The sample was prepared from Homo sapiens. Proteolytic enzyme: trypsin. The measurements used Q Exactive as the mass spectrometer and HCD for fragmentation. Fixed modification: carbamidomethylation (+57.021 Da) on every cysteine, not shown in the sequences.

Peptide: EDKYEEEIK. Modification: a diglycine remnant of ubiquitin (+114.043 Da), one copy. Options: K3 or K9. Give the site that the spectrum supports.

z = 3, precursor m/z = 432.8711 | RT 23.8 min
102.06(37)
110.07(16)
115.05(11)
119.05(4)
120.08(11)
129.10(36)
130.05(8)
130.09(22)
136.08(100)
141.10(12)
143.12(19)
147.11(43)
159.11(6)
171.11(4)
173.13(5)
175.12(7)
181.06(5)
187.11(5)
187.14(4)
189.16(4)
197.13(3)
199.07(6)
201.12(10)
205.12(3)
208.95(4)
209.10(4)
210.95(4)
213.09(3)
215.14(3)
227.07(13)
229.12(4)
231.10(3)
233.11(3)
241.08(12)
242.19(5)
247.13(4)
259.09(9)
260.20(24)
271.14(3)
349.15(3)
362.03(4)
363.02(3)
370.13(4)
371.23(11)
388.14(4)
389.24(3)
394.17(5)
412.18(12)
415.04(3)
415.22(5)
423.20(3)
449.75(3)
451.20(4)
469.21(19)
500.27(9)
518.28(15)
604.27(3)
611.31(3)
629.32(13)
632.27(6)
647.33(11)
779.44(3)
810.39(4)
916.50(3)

Putting the modification on K3 matches y1 at 147.11, y2 at 260.20 and y4 at 518.28; putting it on K9 does not. The site of modification is K3; the peptide is EDK[+114.0429]YEEEIK.

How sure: 0.99
Interpreted peaks: y1 (147.11) | y2 (260.20) | y3 (389.24) | y4 (518.28) | y5 (647.33) | y6 (810.39) | y1-H2O (129.10) | y1-NH3 (130.09) | y2-H2O (242.19) | y3-H2O (371.23) | y4-H2O (500.27) | y5-H2O (629.32) | b2-H2O (227.07) | b3-H2O (469.21) | b4-H2O (632.27) | a1 (102.06) | int. EE-CO (231.10) | int. EE-H2O (241.08) | int. EE (259.09) | int. EEE-H2O (370.13) | int. EEE (388.14) | imm. Y (136.08)